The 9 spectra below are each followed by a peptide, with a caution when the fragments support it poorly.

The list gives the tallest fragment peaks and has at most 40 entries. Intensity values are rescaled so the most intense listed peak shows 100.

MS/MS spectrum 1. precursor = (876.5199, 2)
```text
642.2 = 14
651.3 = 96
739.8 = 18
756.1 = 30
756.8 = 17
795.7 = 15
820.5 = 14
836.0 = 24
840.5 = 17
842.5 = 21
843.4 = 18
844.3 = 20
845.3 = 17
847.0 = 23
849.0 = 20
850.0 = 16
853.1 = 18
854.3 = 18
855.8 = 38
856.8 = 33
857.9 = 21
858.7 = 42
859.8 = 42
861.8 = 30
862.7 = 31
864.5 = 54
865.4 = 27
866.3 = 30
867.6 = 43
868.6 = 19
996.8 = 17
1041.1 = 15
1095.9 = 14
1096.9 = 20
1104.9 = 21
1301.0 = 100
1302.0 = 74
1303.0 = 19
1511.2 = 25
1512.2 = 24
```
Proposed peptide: LKPIPVGTSSDLLVGQK
P(correct): 90%
Chemical formula: C79H138N20O24
Matched intensity: 42%
Residues whose order the peaks leave open: L1-K2, P3-I4, P5-V6, G7-S9, S10-D11, L12-G15, Q16-K17
Ion assignments:
```text
642.2 = 14 "?"
651.3 = 96 "y13++"
739.8 = 18 "b15++"
756.1 = 30 "y15++"
756.8 = 17 "?"
795.7 = 15 "?"
820.5 = 14 "?"
836.0 = 24 "?"
840.5 = 17 "?"
842.5 = 21 "?"
843.4 = 18 "?"
844.3 = 20 "?"
845.3 = 17 "?"
847.0 = 23 "?"
849.0 = 20 "?"
850.0 = 16 "?"
853.1 = 18 "?"
854.3 = 18 "?"
855.8 = 38 "?"
856.8 = 33 "?"
857.9 = 21 "?"
858.7 = 42 "?"
859.8 = 42 "y8+"
861.8 = 30 "?"
862.7 = 31 "?"
864.5 = 54 "?"
865.4 = 27 "?"
866.3 = 30 "?"
867.6 = 43 "parent-H2O++"
868.6 = 19 "?"
996.8 = 17 "?"
1041.1 = 15 "?"
1095.9 = 14 "b11+"
1096.9 = 20 "?"
1104.9 = 21 "y11+"
1301.0 = 100 "y13+"
1302.0 = 74 "y13+ iso1"
1303.0 = 19 "?"
1511.2 = 25 "y15+"
1512.2 = 24 "y15+ iso1"
```

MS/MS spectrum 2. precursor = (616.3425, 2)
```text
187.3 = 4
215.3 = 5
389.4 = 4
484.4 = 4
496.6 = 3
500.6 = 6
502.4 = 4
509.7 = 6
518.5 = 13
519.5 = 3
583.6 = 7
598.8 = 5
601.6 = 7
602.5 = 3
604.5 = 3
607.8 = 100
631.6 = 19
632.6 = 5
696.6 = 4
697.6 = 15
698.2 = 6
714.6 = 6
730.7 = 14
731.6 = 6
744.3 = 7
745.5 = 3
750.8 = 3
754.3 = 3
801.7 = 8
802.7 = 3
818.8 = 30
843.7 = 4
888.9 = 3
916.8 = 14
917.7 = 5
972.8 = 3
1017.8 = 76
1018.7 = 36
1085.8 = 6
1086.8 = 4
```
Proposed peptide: TLTDAVLEEIK
P(correct): 99%
Chemical formula: C54H94N12O20
Matched intensity: 83%
Residues whose order the peaks leave open: T1-L2
Ion assignments:
```text
187.3 = 4 "?"
215.3 = 5 "b2+"
389.4 = 4 "y3+"
484.4 = 4 "b5-H2O+"
496.6 = 3 "?"
500.6 = 6 "?"
502.4 = 4 "b5+"
509.7 = 6 "y9++"
518.5 = 13 "y4+"
519.5 = 3 "y4+ iso1"
583.6 = 7 "b6-H2O+"
598.8 = 5 "?"
601.6 = 7 "b6+"
602.5 = 3 "b6+ iso1"
604.5 = 3 "?"
607.8 = 100 "parent-H2O++"
631.6 = 19 "y5+"
632.6 = 5 "y5+ iso1"
696.6 = 4 "b7-H2O+"
697.6 = 15 "b7-NH3+"
698.2 = 6 "?"
714.6 = 6 "b7+"
730.7 = 14 "y6+"
731.6 = 6 "y6+ iso1"
744.3 = 7 "?"
745.5 = 3 "?"
750.8 = 3 "?"
754.3 = 3 "?"
801.7 = 8 "y7+"
802.7 = 3 "y7+ iso1"
818.8 = 30 "?"
843.7 = 4 "b8+"
888.9 = 3 "?"
916.8 = 14 "y8+"
917.7 = 5 "y8+ iso1"
972.8 = 3 "b9+"
1017.8 = 76 "y9+"
1018.7 = 36 "y9+ iso1"
1085.8 = 6 "b10+"
1086.8 = 4 "b10+ iso1"
```

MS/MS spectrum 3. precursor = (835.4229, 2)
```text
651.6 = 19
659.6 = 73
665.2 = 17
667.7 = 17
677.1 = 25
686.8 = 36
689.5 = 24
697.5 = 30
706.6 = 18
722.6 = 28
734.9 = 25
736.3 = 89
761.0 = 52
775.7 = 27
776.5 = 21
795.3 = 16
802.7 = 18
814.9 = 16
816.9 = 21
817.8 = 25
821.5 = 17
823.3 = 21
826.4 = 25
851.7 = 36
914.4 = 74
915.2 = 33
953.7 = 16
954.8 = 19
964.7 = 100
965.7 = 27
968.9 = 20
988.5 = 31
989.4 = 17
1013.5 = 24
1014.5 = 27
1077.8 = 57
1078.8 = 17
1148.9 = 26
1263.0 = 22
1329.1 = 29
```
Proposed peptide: LYMNAILEAYHGFK
P(correct): 99%
Chemical formula: C79H116N18O20S
Matched intensity: 30%
Residues whose order the peaks leave open: L1-M3, Y10-K14
Ion assignments:
```text
651.6 = 19 "y5+"
659.6 = 73 "?"
665.2 = 17 "?"
667.7 = 17 "?"
677.1 = 25 "?"
686.8 = 36 "?"
689.5 = 24 "?"
697.5 = 30 "?"
706.6 = 18 "b6+"
722.6 = 28 "y6+"
734.9 = 25 "?"
736.3 = 89 "?"
761.0 = 52 "?"
775.7 = 27 "?"
776.5 = 21 "?"
795.3 = 16 "?"
802.7 = 18 "b7-NH3+"
814.9 = 16 "?"
816.9 = 21 "?"
817.8 = 25 "?"
821.5 = 17 "?"
823.3 = 21 "?"
826.4 = 25 "?"
851.7 = 36 "y7+"
914.4 = 74 "?"
915.2 = 33 "?"
953.7 = 16 "?"
954.8 = 19 "?"
964.7 = 100 "y8+"
965.7 = 27 "y8+ iso1"
968.9 = 20 "?"
988.5 = 31 "?"
989.4 = 17 "?"
1013.5 = 24 "?"
1014.5 = 27 "?"
1077.8 = 57 "y9+"
1078.8 = 17 "y9+ iso1"
1148.9 = 26 "y10+"
1263.0 = 22 "y11+"
1329.1 = 29 "?"
```

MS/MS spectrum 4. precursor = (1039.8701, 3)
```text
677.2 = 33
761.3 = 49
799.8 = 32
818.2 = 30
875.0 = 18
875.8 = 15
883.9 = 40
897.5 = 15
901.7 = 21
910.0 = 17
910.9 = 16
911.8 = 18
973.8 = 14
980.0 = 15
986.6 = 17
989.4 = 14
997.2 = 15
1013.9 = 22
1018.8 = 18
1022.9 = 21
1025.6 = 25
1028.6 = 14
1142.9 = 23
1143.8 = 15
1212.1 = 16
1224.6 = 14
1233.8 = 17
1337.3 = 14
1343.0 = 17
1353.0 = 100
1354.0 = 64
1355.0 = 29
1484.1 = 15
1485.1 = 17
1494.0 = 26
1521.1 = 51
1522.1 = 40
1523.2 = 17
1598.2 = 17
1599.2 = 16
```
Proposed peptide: GLYDHVLIETTGLANPAPIIQTFYAEDR
P(correct): 90%
Chemical formula: C142H217N35O44
Matched intensity: 64%
Residues whose order the peaks leave open: G1-I8, E9-T10, T11-A14, P16-A17, P18-I19, I20-Q21, T22-R28
Ion assignments:
```text
677.2 = 33 "y11++"
761.3 = 49 "y13++"
799.8 = 32 "b15++"
818.2 = 30 "y14++"
875.0 = 18 "b17-H2O++"
875.8 = 15 "?"
883.9 = 40 "b17++"
897.5 = 15 "?"
901.7 = 21 "y7+"
910.0 = 17 "?"
910.9 = 16 "?"
911.8 = 18 "b8+"
973.8 = 14 "?"
980.0 = 15 "?"
986.6 = 17 "?"
989.4 = 14 "y18++"
997.2 = 15 "?"
1013.9 = 22 "?"
1018.8 = 18 "?"
1022.9 = 21 "b9-H2O+"
1025.6 = 25 "?"
1028.6 = 14 "?"
1142.9 = 23 "y9+"
1143.8 = 15 "y9+ iso1"
1212.1 = 16 "?"
1224.6 = 14 "b23-H2O++"
1233.8 = 17 "?"
1337.3 = 14 "?"
1343.0 = 17 "?"
1353.0 = 100 "y11+"
1354.0 = 64 "y11+ iso1"
1355.0 = 29 "?"
1484.1 = 15 "b14+"
1485.1 = 17 "?"
1494.0 = 26 "?"
1521.1 = 51 "y13+"
1522.1 = 40 "y13+ iso1"
1523.2 = 17 "?"
1598.2 = 17 "b15+"
1599.2 = 16 "b15+ iso1"
```

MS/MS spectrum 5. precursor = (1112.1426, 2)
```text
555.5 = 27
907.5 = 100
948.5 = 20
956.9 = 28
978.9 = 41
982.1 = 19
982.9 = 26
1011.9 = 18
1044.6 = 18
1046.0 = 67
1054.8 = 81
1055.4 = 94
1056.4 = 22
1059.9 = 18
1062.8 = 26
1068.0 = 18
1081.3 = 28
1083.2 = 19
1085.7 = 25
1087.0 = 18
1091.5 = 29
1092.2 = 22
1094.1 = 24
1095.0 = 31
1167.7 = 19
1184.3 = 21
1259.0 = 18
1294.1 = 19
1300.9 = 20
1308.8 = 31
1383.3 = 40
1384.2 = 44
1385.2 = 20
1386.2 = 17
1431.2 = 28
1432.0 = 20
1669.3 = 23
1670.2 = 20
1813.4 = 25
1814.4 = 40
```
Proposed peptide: DPVVPWVHWVLINIPPTLK
P(correct): 50%
Other contenders: STAEYLYEVLSKPLVVKRK, probability 15%; other, probability 35%
Ion assignments (top candidate):
```text
555.5 = 27 "y5+"
907.5 = 100 "?"
948.5 = 20 "?"
956.9 = 28 "y16++"
978.9 = 41 "?"
982.1 = 19 "?"
982.9 = 26 "b17++"
1011.9 = 18 "?"
1044.6 = 18 "?"
1046.0 = 67 "y18-H2O++"
1054.8 = 81 "y18++"
1055.4 = 94 "?"
1056.4 = 22 "?"
1059.9 = 18 "?"
1062.8 = 26 "?"
1068.0 = 18 "?"
1081.3 = 28 "?"
1083.2 = 19 "?"
1085.7 = 25 "?"
1087.0 = 18 "?"
1091.5 = 29 "?"
1092.2 = 22 "?"
1094.1 = 24 "?"
1095.0 = 31 "?"
1167.7 = 19 "?"
1184.3 = 21 "?"
1259.0 = 18 "?"
1294.1 = 19 "y11+"
1300.9 = 20 "a11+"
1308.8 = 31 "?"
1383.3 = 40 "?"
1384.2 = 44 "?"
1385.2 = 20 "?"
1386.2 = 17 "?"
1431.2 = 28 "y12+"
1432.0 = 20 "y12+ iso1"
1669.3 = 23 "b14+"
1670.2 = 20 "b14+ iso1"
1813.4 = 25 "y15+"
1814.4 = 40 "?"
```

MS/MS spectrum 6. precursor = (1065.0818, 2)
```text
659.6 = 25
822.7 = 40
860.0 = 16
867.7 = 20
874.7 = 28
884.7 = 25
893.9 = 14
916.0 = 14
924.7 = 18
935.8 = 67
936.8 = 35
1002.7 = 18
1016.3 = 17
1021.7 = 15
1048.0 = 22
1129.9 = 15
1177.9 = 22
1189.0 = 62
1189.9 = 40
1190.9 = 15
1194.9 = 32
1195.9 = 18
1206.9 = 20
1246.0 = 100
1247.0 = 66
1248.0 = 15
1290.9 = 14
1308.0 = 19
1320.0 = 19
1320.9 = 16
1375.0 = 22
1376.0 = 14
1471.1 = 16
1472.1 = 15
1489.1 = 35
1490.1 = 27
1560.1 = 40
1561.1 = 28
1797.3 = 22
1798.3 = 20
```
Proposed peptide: TLELIANEGPGVLYGGVIGEK
P(correct): 99%
Chemical formula: C96H157N23O31
Matched intensity: 80%
Residues whose order the peaks leave open: T1-E3, P10-V12, G15-I18, G19-K21
Ion assignments:
```text
659.6 = 25 "y7+"
822.7 = 40 "y8+"
860.0 = 16 "?"
867.7 = 20 "b8-NH3+"
874.7 = 28 "?"
884.7 = 25 "b8+"
893.9 = 14 "y18++"
916.0 = 14 "?"
924.7 = 18 "b9-NH3+"
935.8 = 67 "y9+"
936.8 = 35 "y9+ iso1"
1002.7 = 18 "?"
1016.3 = 17 "?"
1021.7 = 15 "b10-NH3+"
1048.0 = 22 "?"
1129.9 = 15 "?"
1177.9 = 22 "b12-NH3+"
1189.0 = 62 "y12+"
1189.9 = 40 "y12+ iso1"
1190.9 = 15 "?"
1194.9 = 32 "b12+"
1195.9 = 18 "b12+ iso1"
1206.9 = 20 "?"
1246.0 = 100 "y13+"
1247.0 = 66 "y13+ iso1"
1248.0 = 15 "?"
1290.9 = 14 "b13-NH3+"
1308.0 = 19 "b13+"
1320.0 = 19 "?"
1320.9 = 16 "?"
1375.0 = 22 "y14+"
1376.0 = 14 "y14+ iso1"
1471.1 = 16 "b14+"
1472.1 = 15 "b14+ iso1"
1489.1 = 35 "y15+"
1490.1 = 27 "y15+ iso1"
1560.1 = 40 "y16+"
1561.1 = 28 "y16+ iso1"
1797.3 = 22 "b18+"
1798.3 = 20 "b18+ iso1"
```

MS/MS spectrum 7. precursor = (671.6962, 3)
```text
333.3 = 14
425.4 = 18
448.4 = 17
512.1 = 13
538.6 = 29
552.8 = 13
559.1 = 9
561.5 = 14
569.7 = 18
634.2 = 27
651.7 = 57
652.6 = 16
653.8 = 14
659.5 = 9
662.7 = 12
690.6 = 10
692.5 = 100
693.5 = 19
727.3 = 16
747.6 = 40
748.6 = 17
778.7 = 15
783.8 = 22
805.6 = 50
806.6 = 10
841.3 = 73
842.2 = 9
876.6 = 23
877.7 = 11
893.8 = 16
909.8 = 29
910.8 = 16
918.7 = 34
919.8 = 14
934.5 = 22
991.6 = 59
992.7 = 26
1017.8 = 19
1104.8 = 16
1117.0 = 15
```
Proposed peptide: VKPVAVLAMIDEGELDWK
P(correct): 99%
Chemical formula: C92H149N21O27S
Matched intensity: 55%
Residues whose order the peaks leave open: V1-K2, P3-A8
Ion assignments:
```text
333.3 = 14 "y2+"
425.4 = 18 "?"
448.4 = 17 "y3+"
512.1 = 13 "b10++"
538.6 = 29 "?"
552.8 = 13 "?"
559.1 = 9 "?"
561.5 = 14 "y4+"
569.7 = 18 "b11++"
634.2 = 27 "b12++"
651.7 = 57 "?"
652.6 = 16 "?"
653.8 = 14 "?"
659.5 = 9 "?"
662.7 = 12 "b13++"
690.6 = 10 "y5+"
692.5 = 100 "?"
693.5 = 19 "?"
727.3 = 16 "b14++"
747.6 = 40 "y6+"
748.6 = 17 "y6+ iso1"
778.7 = 15 "b8+"
783.8 = 22 "b15++"
805.6 = 50 "?"
806.6 = 10 "?"
841.3 = 73 "b16++"
842.2 = 9 "?"
876.6 = 23 "y7+"
877.7 = 11 "y7+ iso1"
893.8 = 16 "y16++"
909.8 = 29 "b9+"
910.8 = 16 "b9+ iso1"
918.7 = 34 "?"
919.8 = 14 "?"
934.5 = 22 "b17++"
991.6 = 59 "y8+"
992.7 = 26 "y8+ iso1"
1017.8 = 19 "?"
1104.8 = 16 "y9+"
1117.0 = 15 "?"
```

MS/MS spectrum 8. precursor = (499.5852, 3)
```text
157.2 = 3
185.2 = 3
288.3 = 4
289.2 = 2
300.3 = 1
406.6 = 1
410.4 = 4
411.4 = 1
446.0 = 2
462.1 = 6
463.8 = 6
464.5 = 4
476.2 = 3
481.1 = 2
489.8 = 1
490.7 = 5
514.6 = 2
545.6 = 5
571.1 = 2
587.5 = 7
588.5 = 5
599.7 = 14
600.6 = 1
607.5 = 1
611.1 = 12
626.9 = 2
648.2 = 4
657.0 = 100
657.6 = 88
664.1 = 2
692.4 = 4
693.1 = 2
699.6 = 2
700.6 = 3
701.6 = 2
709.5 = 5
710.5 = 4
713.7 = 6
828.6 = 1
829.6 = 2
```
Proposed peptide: ALDGIHPGLEEAM(ox)K
P(correct): 90%
Chemical formula: C64H105N17O22S
Matched intensity: 38%
Species: Selaginella moellendorffii
Residues whose order the peaks leave open: A1-L2, G4-H6, P7-K14
Ion assignments:
```text
157.2 = 3 "a2+"
185.2 = 3 "b2+"
288.3 = 4 "?"
289.2 = 2 "?"
300.3 = 1 "?"
406.6 = 1 "?"
410.4 = 4 "?"
411.4 = 1 "?"
446.0 = 2 "y8++"
462.1 = 6 "?"
463.8 = 6 "?"
464.5 = 4 "?"
476.2 = 3 "?"
481.1 = 2 "?"
489.8 = 1 "?"
490.7 = 5 "?"
514.6 = 2 "?"
545.6 = 5 "?"
571.1 = 2 "?"
587.5 = 7 "?"
588.5 = 5 "?"
599.7 = 14 "y11++"
600.6 = 1 "?"
607.5 = 1 "?"
611.1 = 12 "?"
626.9 = 2 "?"
648.2 = 4 "?"
657.0 = 100 "y12++"
657.6 = 88 "?"
664.1 = 2 "?"
692.4 = 4 "?"
693.1 = 2 "?"
699.6 = 2 "?"
700.6 = 3 "?"
701.6 = 2 "?"
709.5 = 5 "?"
710.5 = 4 "?"
713.7 = 6 "?"
828.6 = 1 "?"
829.6 = 2 "?"
```

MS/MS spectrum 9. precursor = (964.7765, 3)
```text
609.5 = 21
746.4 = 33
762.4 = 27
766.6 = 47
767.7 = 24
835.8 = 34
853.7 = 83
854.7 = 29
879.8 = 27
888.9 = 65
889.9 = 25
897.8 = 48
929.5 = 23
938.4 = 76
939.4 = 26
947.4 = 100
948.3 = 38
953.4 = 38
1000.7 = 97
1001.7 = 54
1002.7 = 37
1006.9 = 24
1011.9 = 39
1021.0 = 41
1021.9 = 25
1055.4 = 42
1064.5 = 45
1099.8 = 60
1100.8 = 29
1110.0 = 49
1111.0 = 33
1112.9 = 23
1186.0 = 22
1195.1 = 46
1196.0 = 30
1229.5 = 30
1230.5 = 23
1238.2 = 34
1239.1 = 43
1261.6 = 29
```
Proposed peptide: STVHEYGGGAFTVEGETAVFSNFSDQR
P(correct): 90%
Chemical formula: C126H182N34O45
Matched intensity: 42%
Residues whose order the peaks leave open: S1-A18, N22-S24, D25-R27
Ion assignments:
```text
609.5 = 21 "?"
746.4 = 33 "?"
762.4 = 27 "?"
766.6 = 47 "y6+"
767.7 = 24 "y6+ iso1"
835.8 = 34 "?"
853.7 = 83 "y7+"
854.7 = 29 "y7+ iso1"
879.8 = 27 "?"
888.9 = 65 "?"
889.9 = 25 "?"
897.8 = 48 "b18++"
929.5 = 23 "?"
938.4 = 76 "?"
939.4 = 26 "?"
947.4 = 100 "b19++"
948.3 = 38 "?"
953.4 = 38 "?"
1000.7 = 97 "y8+"
1001.7 = 54 "y8+ iso1"
1002.7 = 37 "?"
1006.9 = 24 "?"
1011.9 = 39 "?"
1021.0 = 41 "?"
1021.9 = 25 "?"
1055.4 = 42 "?"
1064.5 = 45 "b21++"
1099.8 = 60 "y9+"
1100.8 = 29 "y9+ iso1"
1110.0 = 49 "?"
1111.0 = 33 "?"
1112.9 = 23 "?"
1186.0 = 22 "?"
1195.1 = 46 "?"
1196.0 = 30 "?"
1229.5 = 30 "b24-H2O++"
1230.5 = 23 "?"
1238.2 = 34 "b24++"
1239.1 = 43 "?"
1261.6 = 29 "?"
```

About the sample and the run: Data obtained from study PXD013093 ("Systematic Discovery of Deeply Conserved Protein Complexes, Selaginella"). Taxon: Selaginella moellendorffii. The enzyme used for digestion was trypsin. Acquisition was done on Orbitrap Fusion Lumos. Fragments were measured at unit resolution, so match them within 0.5 m/z.